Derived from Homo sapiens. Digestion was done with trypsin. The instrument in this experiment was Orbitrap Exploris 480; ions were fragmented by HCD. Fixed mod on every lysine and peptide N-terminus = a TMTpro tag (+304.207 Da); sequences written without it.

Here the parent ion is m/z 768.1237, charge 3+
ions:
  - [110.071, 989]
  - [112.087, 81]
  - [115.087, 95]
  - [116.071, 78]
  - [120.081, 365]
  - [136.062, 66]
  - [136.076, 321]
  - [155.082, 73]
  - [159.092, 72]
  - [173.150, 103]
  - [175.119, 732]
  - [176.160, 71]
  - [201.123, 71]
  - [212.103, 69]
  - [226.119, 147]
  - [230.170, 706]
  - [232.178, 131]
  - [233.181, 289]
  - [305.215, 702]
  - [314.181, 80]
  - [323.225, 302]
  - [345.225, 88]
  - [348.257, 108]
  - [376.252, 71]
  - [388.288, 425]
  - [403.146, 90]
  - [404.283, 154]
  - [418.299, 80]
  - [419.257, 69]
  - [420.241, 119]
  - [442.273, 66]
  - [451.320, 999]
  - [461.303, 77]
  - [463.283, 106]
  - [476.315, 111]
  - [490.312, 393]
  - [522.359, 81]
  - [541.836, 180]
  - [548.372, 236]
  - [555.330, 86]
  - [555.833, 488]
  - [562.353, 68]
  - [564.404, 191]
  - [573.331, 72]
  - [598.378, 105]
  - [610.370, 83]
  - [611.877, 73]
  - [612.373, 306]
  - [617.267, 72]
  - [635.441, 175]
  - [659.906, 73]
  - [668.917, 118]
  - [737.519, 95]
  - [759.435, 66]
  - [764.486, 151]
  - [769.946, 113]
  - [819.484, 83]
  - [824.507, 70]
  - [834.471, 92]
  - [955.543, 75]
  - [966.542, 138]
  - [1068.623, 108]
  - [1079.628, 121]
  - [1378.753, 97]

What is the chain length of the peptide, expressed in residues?
Number of residues: 12.

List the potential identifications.
KQNMILSDEAIK
Conf.: 99%

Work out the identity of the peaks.
y1+: 451.320
tag ion: 305.215
b4++: 555.833
b3++: 490.312
b5++: 612.373
y2+: 564.404
y3+: 635.441
y4+: 764.486
y6+: 966.542
y7+: 1079.628
b6++: 668.917
b8++: 769.946
b1+: 737.519
b9++: 834.471
int SDEA: 403.146
b6-H2O++: 659.906

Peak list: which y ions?
y1, y2, y3, y4, y6 and y7.